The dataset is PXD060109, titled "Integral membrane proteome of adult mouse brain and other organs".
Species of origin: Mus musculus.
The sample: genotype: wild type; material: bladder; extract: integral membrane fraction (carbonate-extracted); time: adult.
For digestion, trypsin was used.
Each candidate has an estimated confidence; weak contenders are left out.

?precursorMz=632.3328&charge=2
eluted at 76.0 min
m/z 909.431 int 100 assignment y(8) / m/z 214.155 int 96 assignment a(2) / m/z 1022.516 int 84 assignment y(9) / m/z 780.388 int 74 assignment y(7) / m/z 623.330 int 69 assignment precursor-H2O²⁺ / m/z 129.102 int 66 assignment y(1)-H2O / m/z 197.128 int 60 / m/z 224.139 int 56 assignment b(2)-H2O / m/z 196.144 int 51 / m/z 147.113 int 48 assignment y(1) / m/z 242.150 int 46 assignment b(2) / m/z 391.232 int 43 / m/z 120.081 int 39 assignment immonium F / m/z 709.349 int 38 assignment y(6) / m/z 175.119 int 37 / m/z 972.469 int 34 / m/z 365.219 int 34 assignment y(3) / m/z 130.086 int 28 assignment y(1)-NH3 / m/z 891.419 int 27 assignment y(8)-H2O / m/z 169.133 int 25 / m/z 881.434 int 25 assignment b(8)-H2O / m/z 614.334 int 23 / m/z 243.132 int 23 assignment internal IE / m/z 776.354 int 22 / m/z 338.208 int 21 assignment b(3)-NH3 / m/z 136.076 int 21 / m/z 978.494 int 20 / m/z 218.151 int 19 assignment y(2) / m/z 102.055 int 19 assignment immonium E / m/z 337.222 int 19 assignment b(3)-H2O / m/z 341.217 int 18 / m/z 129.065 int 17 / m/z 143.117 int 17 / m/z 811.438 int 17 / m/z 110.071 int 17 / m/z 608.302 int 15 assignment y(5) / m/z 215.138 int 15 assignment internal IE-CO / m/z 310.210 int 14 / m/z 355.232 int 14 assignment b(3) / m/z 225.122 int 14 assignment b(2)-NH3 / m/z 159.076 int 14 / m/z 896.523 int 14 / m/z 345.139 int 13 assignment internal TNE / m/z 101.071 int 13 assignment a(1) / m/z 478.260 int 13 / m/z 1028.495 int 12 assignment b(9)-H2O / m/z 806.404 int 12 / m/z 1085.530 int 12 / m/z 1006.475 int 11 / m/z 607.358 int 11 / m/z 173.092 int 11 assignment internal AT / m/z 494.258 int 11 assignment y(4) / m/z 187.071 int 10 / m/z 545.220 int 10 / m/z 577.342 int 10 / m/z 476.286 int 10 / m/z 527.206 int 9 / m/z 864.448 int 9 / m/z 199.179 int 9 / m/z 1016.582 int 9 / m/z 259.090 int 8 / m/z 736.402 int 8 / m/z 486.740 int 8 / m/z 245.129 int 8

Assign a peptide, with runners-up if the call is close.
1. QLIEATNEFAK | 99%

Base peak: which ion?
Identity of m/z 909.431: y(8) - the last 8 residues (EATNEFAK), charge 1+.